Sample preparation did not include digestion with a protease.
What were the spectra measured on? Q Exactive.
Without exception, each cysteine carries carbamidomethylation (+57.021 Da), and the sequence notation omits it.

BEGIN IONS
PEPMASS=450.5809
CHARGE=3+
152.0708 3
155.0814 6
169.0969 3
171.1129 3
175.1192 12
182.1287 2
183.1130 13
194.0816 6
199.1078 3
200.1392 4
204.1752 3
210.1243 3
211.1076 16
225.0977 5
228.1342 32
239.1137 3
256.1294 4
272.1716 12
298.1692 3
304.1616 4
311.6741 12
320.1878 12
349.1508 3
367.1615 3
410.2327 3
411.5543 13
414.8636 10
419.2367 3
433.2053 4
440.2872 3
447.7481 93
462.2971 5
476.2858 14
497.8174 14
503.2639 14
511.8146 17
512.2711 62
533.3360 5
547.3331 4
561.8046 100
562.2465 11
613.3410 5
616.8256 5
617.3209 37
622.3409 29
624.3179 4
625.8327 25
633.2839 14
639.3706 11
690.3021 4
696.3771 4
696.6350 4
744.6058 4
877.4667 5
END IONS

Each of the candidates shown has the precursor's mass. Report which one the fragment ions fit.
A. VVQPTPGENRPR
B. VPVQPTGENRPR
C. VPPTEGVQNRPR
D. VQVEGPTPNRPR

Candidate D, VQVEGPTPNRPR.

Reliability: 99%
Fragment assignments:
- GP internal, 155.0814
- PT-28 internal, 171.1129
- y1, 175.1192
- PT internal, 199.1078
- a2, 200.1392
- b2-18, 210.1243
- b2-17, 211.1076
- b2, 228.1342
- GPT internal, 256.1294
- y2, 272.1716
- y5-17^2, 311.6741
- y5^2, 320.1878
- y7-18^2, 410.2327
- y7^2, 419.2367
- y8^2, 447.7481
- y9-18^2, 503.2639
- y9^2, 512.2711
- y10^2, 561.8046
- y11-18^2, 616.8256
- y11-17^2, 617.3209
- y5-17, 622.3409
- y11^2, 625.8327
- y5, 639.3706
- y8-17, 877.4667